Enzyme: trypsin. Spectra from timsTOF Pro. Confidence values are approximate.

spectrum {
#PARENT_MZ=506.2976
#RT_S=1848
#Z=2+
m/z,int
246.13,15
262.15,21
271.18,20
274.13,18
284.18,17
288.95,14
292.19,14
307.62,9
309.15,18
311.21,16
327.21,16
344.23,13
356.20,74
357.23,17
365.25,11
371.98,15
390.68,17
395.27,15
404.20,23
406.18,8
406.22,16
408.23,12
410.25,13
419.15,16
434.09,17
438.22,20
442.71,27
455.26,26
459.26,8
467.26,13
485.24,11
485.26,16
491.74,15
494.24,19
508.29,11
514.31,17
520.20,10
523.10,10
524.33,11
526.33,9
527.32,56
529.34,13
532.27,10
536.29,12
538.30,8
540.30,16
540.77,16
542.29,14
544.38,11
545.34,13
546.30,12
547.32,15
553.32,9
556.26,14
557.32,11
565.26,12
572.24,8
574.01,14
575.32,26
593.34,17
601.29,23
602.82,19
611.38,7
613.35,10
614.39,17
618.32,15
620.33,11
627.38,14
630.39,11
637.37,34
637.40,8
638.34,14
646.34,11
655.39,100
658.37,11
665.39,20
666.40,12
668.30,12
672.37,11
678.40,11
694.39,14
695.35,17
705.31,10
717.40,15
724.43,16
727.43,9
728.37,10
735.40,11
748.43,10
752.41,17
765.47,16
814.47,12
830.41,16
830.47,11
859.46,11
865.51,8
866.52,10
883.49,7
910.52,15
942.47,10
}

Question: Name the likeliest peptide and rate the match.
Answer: TVVLNQPIQ (probable, 90%)

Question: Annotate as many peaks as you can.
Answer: {"y8": 910.52, "b5": 527.32, "b6": 655.39, "b8": 865.51, "y4-H2O": 467.26, "b4-H2O": 395.27, "b6-H2O": 637.37, "b6-NH3": 638.34, "b7-NH3": 735.40, "a6": 627.38}

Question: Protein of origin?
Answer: Uncharacterized protein (BruAb2_0157, Q579T3), residues 156 to 164.

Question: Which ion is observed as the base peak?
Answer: At m/z 655.39: b6, corresponding to the first 6 residues (TVVLNQ), charge 1+.

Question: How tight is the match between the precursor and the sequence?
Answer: The theoretical value, m/z 506.2953, yields a relative error of +4.5 ppm.

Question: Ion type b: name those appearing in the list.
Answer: b5, b6 and b8.